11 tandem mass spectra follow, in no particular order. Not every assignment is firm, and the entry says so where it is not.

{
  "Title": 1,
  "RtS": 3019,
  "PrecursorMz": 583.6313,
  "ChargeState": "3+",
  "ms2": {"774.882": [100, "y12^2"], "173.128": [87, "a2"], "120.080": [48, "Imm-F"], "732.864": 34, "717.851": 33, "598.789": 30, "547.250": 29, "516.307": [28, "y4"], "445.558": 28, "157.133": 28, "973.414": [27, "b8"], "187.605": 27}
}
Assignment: SIDERQDEFIDLLR
Probability: 0.60
Competing matches: none close

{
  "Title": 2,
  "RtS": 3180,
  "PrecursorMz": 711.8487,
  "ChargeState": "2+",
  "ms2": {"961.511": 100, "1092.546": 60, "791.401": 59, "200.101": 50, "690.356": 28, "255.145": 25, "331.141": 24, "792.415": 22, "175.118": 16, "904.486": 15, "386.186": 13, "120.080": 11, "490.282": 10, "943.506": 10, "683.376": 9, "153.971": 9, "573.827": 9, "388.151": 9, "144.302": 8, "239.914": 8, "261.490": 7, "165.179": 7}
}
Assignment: no reliable match

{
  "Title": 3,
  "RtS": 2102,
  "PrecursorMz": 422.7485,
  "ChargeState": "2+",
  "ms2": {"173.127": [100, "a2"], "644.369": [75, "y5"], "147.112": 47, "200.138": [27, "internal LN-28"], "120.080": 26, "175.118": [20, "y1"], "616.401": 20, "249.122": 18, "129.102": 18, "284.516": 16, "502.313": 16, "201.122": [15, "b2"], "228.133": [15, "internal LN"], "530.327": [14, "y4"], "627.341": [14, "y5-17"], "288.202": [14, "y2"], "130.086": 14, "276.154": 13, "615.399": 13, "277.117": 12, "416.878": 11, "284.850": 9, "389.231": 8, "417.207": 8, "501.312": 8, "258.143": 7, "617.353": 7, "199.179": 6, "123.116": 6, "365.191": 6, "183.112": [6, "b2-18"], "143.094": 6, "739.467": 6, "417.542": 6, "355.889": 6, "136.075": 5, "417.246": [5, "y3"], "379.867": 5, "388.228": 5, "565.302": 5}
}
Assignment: SLNLELR
Probability: 0.90
Competing matches: none close

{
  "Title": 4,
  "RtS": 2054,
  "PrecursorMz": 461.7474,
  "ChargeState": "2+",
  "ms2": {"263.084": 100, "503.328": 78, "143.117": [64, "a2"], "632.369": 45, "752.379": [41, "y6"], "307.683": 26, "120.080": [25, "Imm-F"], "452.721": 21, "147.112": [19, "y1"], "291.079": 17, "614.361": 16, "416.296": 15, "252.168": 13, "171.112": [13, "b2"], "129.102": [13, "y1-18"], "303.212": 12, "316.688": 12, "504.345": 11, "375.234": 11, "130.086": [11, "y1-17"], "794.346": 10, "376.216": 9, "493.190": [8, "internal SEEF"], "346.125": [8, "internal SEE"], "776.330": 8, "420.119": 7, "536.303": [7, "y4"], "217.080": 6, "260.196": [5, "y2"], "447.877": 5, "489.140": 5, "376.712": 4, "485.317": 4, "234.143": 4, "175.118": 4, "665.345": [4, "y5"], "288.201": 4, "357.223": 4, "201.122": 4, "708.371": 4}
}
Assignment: GLSEEFIK
Probability: 0.90
Competing matches: none close

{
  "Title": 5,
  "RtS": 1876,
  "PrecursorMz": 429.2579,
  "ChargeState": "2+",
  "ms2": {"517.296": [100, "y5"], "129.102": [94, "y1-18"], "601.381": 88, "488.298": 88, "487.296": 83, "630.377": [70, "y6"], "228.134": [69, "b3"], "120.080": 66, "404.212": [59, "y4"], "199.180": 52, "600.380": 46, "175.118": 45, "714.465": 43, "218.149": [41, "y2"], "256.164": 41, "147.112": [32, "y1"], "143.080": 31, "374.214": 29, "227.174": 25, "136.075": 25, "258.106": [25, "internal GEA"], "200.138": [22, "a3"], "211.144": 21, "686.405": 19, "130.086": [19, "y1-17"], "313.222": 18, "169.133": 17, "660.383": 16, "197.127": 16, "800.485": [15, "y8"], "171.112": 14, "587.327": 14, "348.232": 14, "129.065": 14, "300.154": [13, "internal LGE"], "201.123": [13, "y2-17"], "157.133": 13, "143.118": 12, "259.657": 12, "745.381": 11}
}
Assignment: GGLLLGEAK
Probability: 0.95
Competing matches: none close

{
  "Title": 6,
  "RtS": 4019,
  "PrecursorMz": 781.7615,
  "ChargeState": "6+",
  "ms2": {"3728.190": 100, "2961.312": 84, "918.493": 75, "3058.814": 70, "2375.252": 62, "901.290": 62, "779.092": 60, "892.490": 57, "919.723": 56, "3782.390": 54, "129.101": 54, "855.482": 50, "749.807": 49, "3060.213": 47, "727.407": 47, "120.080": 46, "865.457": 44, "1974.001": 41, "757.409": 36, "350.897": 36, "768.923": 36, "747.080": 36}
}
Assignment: not identified

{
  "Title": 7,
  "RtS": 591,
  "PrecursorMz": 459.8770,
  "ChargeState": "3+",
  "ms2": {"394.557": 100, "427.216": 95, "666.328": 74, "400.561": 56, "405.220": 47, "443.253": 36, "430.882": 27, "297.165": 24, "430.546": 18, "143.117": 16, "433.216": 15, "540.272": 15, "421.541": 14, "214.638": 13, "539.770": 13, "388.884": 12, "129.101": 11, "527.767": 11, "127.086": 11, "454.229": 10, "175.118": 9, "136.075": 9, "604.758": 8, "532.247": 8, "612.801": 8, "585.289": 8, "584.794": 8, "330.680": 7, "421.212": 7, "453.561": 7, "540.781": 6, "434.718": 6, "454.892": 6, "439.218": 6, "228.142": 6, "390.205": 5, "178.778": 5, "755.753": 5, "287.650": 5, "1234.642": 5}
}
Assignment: unidentified

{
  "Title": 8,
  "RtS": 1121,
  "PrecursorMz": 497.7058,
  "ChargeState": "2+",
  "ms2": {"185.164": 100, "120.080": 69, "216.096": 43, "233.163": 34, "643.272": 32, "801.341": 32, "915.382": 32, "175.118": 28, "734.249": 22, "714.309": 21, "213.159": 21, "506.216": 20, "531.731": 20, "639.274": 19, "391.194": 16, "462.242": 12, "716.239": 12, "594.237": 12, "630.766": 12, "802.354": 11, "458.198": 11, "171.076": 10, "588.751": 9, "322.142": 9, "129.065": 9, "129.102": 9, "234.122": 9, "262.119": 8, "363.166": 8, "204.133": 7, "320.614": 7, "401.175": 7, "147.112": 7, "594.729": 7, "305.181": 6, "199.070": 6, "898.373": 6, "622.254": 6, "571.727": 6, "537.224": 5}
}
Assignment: none found

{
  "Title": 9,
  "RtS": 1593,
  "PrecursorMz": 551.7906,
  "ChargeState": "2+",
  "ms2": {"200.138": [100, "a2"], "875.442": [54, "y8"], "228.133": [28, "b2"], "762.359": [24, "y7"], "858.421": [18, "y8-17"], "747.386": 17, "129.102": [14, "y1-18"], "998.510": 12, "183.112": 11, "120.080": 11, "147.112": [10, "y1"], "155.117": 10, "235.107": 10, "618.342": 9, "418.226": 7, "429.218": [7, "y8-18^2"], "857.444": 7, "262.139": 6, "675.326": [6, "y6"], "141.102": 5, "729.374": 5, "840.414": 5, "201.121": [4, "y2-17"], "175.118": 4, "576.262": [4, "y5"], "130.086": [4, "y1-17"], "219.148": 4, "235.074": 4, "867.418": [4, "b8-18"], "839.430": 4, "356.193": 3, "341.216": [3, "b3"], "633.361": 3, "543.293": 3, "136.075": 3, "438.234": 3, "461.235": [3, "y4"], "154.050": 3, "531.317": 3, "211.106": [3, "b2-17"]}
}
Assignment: NILSVDNEAK
Probability: 0.95
Competing matches: none close
Probably co-isolated: NLQESLGVDK (2+, m/z 551.79): 262.139: y2 | 356.193: b3 | 418.226: y4 | 618.342: y6 | 747.386: y7

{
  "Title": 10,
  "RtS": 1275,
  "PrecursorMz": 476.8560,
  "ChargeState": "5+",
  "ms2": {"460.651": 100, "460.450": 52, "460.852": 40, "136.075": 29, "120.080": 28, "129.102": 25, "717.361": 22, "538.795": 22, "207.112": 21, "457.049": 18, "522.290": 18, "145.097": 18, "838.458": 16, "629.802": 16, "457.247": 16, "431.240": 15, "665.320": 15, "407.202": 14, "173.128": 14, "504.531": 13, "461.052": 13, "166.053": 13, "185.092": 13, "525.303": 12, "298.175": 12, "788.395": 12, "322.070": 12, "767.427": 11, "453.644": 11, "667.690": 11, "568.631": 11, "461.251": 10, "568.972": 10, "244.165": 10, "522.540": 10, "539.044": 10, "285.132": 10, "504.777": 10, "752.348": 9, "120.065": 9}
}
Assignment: no reliable match

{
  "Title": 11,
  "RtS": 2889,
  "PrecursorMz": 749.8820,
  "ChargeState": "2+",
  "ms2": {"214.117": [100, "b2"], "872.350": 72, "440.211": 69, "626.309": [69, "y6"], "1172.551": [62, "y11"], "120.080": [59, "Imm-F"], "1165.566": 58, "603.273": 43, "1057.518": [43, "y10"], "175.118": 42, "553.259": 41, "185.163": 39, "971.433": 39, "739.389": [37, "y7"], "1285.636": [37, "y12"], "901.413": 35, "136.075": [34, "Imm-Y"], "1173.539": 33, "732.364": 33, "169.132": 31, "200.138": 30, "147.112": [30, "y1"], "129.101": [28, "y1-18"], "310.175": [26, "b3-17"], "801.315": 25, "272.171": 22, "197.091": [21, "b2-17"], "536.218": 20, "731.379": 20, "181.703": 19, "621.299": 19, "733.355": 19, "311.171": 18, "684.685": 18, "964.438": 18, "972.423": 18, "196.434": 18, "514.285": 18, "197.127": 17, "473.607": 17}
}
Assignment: VNLDGFNIGSYATK
Probability: 0.90
Competing matches: none close

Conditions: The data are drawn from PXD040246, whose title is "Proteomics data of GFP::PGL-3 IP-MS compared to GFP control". The sample was obtained from Caenorhabditis elegans. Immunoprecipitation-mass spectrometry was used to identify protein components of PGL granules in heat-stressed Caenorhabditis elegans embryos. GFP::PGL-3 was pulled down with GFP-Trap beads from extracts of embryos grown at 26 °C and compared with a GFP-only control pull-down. Recorded for this sample: material: embryos; treatment: heat stress (26 °C); extract: GFP-Trap immunoprecipitation. Enzyme: trypsin. The instrument in this experiment was Orbitrap Exploris 480; ions were fragmented by HCD.